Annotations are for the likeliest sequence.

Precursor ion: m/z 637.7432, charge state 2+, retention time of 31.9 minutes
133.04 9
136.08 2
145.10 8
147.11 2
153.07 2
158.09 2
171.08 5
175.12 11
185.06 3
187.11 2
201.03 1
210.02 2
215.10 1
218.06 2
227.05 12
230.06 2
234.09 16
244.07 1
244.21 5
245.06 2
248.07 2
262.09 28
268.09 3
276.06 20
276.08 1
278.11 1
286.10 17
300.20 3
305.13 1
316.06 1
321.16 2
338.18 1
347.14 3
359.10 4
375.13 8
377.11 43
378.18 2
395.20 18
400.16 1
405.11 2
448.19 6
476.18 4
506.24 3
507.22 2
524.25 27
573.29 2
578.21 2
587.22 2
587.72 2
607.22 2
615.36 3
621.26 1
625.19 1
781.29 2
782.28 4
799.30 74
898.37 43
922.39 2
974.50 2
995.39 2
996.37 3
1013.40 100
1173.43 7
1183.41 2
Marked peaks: y1 +R at 175.12 | y2 +Y at 338.18 | y3 +G at 395.20 | y4 +E at 524.25 | y6 +C[Carbamidomethyl]D at 799.30 | y6(2+) at 400.16 | y7 +V at 898.37 | y8 +D at 1013.40 | y9 +C[Carbamidomethyl] at 1173.43 | y9(2+) at 587.22 | b2 +TC[Carbamidomethyl] at 262.09 | b3 +D at 377.11 | b4 +V at 476.18 | y1-17 at 158.09 | y2-17 at 321.16 | y3-17 at 378.18 | y4-18 at 506.24 | y4-17 at 507.22 | y5-18 at 621.26 | y6-18 at 781.29 | y6-17 at 782.28 | y8-18 at 995.39 | y8-17 at 996.37 | y9-18(2+) at 578.21 | b2-18 at 244.07 | b3-18 at 359.10 | a2 at 234.09 | a4 at 448.19 | int DV-28 at 187.11 | int DV at 215.10 | int C[Carbamidomethyl]D-28 at 248.07 | int C[Carbamidomethyl]D at 276.06 | int C[Carbamidomethyl]DV at 375.13 | int C[Carbamidomethyl]DE at 405.11 | immonium C(cam) at 133.04 | immonium Y at 136.08 | y9(2+) iso1 at 587.72
Possible peptides:
  TC[Carbamidomethyl]DVC[Carbamidomethyl]DEGYR: 99%
PTMs: carbamidomethylation on C2 and carbamidomethylation on C5 | Mass error: +1.2 ppm | Matched intensity: 84% | Backbone bonds with an ion: 8 of 9 | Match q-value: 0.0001 | Protein: CXXC-rich protein (EHI_111990, C4M7I1) | Taxon: Entamoeba histolytica | Neutral mass: 1273.472 Da | Stretches of unproven order: C5-D6

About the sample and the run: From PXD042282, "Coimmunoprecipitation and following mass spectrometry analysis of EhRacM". The biological material was derived from Entamoeba histolytica HM-1:IMSS. Recorded for this sample: strain: HM-1:IMSS; material: trophozoites; genotype: empty vector (pEhEx-HA mock); treatment: DSP crosslinking; medium: BIS medium; extract: anti-HA co-immunoprecipitation eluate. Digestion enzyme: trypsin. What were the spectra measured on? Orbitrap Fusion Lumos.